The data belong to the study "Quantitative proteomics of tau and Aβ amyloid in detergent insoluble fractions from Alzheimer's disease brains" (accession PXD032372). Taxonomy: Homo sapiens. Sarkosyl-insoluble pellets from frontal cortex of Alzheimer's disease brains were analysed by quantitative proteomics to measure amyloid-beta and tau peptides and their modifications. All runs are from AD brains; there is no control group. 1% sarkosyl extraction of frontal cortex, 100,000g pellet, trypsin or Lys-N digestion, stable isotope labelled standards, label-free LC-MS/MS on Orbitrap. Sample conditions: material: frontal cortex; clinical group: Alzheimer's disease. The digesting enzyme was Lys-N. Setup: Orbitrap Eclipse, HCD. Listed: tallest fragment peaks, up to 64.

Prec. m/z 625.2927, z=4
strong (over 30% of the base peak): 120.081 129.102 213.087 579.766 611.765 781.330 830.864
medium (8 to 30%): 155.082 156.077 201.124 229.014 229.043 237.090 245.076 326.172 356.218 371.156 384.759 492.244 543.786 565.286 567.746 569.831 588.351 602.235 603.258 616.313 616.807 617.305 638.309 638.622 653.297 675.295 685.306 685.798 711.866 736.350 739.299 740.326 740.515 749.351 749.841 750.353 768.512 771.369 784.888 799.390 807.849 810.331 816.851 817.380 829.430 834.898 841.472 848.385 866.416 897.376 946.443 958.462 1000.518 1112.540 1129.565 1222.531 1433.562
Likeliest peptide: unknown